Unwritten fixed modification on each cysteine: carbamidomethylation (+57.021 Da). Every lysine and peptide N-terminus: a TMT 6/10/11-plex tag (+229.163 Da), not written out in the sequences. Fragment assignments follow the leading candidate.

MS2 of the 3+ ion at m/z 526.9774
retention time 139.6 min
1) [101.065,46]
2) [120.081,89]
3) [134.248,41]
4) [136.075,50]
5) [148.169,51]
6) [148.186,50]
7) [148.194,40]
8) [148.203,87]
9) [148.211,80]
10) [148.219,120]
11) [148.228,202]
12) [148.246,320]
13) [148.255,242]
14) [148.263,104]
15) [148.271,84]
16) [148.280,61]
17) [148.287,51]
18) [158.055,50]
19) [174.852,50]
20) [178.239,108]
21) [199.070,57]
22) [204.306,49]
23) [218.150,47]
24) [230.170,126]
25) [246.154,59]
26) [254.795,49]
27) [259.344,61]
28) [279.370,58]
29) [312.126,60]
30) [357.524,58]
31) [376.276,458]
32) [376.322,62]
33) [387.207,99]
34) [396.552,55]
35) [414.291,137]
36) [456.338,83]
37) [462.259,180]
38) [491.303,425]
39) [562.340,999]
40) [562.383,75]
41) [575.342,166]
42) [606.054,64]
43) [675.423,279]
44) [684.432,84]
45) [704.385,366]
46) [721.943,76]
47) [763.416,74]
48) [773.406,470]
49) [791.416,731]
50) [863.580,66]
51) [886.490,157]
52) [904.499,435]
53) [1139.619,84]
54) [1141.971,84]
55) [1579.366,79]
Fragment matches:
230.170 tag ion
246.154 y2++
376.276 y1
462.259 b2
491.303 y2
562.340 y3
575.342 b3
675.423 y4
704.385 b4
773.406 b5-H2O
791.416 b5
886.490 b6-H2O
904.499 b6
Best hit: TMLESLIADK
Confidence: very high, 99%
Elemental formula: C64[13C]8H125N13[15N]2O21S; Explained intensity: 58%; Bonds covered: 8 of 9; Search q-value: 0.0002

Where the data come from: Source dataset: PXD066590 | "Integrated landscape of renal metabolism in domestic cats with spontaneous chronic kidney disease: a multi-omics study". The specimen is from Felis catus. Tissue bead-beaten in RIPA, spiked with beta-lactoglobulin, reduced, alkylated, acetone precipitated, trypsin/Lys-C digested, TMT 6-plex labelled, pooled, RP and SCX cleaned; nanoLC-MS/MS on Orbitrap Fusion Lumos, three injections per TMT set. Cleavage enzyme: trypsin. Which instrument? Orbitrap Fusion Lumos.